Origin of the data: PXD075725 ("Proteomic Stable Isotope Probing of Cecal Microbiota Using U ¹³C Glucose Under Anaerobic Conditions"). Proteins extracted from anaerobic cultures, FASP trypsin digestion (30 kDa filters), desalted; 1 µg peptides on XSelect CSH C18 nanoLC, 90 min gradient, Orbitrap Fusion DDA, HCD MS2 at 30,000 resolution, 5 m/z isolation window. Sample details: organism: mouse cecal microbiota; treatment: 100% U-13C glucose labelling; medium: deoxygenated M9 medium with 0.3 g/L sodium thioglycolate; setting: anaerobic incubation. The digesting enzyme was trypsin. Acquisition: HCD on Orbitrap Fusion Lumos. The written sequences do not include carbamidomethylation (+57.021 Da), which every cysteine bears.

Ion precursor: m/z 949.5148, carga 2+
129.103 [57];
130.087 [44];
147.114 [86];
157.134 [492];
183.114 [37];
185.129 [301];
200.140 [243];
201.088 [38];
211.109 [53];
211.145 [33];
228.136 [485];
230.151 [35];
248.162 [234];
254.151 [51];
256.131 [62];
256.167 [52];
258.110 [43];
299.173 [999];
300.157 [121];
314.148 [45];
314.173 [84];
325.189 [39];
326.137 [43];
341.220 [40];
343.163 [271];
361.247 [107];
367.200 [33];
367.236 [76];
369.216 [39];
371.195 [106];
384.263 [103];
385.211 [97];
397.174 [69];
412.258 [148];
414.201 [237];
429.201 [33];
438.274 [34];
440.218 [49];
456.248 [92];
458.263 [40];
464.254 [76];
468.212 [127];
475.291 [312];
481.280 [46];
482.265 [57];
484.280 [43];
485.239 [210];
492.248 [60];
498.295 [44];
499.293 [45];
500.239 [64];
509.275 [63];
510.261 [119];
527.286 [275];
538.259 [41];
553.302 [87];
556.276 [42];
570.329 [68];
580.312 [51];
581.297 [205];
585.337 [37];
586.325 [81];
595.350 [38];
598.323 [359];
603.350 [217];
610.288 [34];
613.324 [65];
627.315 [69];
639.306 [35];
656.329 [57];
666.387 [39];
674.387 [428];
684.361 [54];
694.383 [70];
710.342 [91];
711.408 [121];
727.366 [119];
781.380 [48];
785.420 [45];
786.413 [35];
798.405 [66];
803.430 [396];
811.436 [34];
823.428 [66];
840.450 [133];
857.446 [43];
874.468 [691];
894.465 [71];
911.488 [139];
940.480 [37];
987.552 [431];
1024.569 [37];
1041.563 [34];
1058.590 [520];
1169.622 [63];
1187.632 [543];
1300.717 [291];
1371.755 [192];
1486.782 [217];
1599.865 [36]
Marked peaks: 147.114 y1 +K, 248.162 y2 +T, 361.247 y3 +L, 475.291 y4 +N, 603.350 y5 +Q, 674.387 y6 +A, 803.430 y7 +E, 874.468 y8 +A, 987.552 y9 +L, 1058.590 y10 +A, 1187.632 y11 +E, 1300.717 y12 +L, 1371.755 y13 +A, 1486.782 y14 +D, 1599.865 y15 +L, 185.129 b2 +AI, 299.173 b3 +N, 412.258 b4 +L, 527.286 b5 +D, 598.323 b6 +A, 711.408 b7 +L, 840.450 b8 +E, 911.488 b9 +A, 1024.569 b10 +L, 129.103 y1-18, 130.087 y1-17, 230.151 y2-18, 458.263 y4-17, 585.337 y5-18, 586.325 y5-17, 785.420 y7-18, 1041.563 y10-17, 1169.622 y11-18, 509.275 b5-18, 510.261 b5-17, 580.312 b6-18, 581.297 b6-17, 694.383 b7-17, 823.428 b8-17, 894.465 b9-17, 157.134 a2, 384.263 a4, 499.293 a5, 570.329 a6, 200.140 int. IN-28, 201.088 int. EA, 228.136 int. IN, 256.167 int. ALA, 300.157 int. LDA, 314.148 int. AQN, 314.173 int. ALE, 341.220 int. INL, 343.163 int. NLD, 385.211 int. ALEA, 414.201 int. NLDA, 429.201 int. DALE, 456.248 int. INLD
Potential peptides:
1. AINLDALEALAEAQNLTK	0.99
Mods: none
Chemical formula: C82H140N22O29
Intensity explained: 81%
Cleavages seen: 16 of 17
Residues whose order the peaks leave open: A1-I2